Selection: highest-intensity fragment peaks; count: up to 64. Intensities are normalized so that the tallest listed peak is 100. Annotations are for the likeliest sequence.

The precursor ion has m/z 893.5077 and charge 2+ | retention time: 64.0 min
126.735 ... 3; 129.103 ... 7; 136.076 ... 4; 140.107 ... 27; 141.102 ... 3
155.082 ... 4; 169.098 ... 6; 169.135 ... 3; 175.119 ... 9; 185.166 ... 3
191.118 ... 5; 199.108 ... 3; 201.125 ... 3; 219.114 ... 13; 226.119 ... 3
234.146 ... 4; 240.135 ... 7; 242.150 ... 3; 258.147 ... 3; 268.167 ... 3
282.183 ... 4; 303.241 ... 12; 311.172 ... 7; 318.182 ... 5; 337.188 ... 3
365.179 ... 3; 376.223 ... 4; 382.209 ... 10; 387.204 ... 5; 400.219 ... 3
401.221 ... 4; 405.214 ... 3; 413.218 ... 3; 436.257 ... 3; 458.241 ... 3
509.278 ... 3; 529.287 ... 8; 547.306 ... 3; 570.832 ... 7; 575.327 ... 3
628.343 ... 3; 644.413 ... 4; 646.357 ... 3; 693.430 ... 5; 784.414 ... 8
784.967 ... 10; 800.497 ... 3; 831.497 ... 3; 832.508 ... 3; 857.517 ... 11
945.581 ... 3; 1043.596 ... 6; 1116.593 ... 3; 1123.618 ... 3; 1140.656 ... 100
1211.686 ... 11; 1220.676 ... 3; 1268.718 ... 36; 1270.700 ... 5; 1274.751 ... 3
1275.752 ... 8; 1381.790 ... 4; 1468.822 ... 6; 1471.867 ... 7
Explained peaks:
y1+ +R 175.119
y5+ 644.413
y7+ +GV 800.497
y8+ +G 857.517
y9+ +W 1043.596
y10+ +P 1140.656
y10++ 570.832
y11+ +A 1211.686
y12+ +G 1268.718
y13+ +L 1381.790
y14+ +S 1468.822
b2+ +AF 219.114
b3+ +V 318.182
b4+ +S 405.214
b6+ +LG 575.327
b7+ +A 646.357
y10-NH3+ 1123.618
b4-H2O+ 387.204
b7-H2O+ 628.343
a2+ 191.118
internal AP-CO 141.102
internal AP 169.098
internal SL 201.125
internal GAP 226.119
internal SLG-H2O 240.135
internal LGA 242.150
internal SLG 258.147
Best match: AFVSLGAPWGGVAK(prop)TLR - 0.90
Mods: propionylation on K14
Calculated mass: 1784.9937 Da
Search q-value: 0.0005
Protein: Lysosomal phospholipase A and acyltransferase (PLA2G15, Q8NCC3)
Residues: 222-238
Measured neutral mass: 1785.001 Da
Residues the ladder does not order: A1-F2, G11-V12, A13-L16

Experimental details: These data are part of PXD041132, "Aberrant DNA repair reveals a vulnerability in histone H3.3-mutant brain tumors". Sample from Homo sapiens. Sample conditions: strain: U2OS; material: cells (histone gel bands from total extract). The proteins underwent trypsin digestion. Data were collected with HCD fragmentation on Q Exactive HF.